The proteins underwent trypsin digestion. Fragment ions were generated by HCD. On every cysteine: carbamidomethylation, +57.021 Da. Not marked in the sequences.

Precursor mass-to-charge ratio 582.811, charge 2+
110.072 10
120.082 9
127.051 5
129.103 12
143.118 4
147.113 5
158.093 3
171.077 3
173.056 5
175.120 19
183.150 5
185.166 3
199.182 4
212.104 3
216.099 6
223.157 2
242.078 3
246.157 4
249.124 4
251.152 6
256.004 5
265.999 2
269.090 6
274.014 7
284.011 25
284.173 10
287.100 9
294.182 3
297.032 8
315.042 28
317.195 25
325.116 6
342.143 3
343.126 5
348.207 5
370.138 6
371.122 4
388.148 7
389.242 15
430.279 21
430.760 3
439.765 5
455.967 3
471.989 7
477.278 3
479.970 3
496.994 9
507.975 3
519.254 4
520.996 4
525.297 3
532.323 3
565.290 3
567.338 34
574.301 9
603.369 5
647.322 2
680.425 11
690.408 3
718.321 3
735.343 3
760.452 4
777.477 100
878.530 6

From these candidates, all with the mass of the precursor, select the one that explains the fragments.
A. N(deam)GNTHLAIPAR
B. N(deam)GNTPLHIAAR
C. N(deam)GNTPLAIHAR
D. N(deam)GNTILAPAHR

The answer is B, N(deam)GNTPLHIAAR. Tally of matched b and y ions: 10 for A, 16 for B, 13 for C and 9 for D.

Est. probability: 99%
Ion assignments: y1 (175.120); y2 (246.157); y3 (317.195); y4 (430.279); y5 (567.338); y5^2+ (284.173); y6 (680.425); y7 (777.477); y7^2+ (389.242); y8 (878.530); y8^2+ (439.765); y10^2+ (525.297); b2 (173.056); b3 (287.100); b4 (388.148); b7 (735.343); y1-17 (158.093); y7-17 (760.452); y8-18^2+ (430.760); b3-18 (269.090); b4-18 (370.138); b4-17 (371.122); b7-17 (718.321); parent-17^2+ (574.301); internal-NT (216.099); internal-LH-28 (223.157); internal-LH (251.152); internal-PLH (348.207); internal-PLHIA (532.323); internal-PLHIAA (603.369); H immonium (110.072)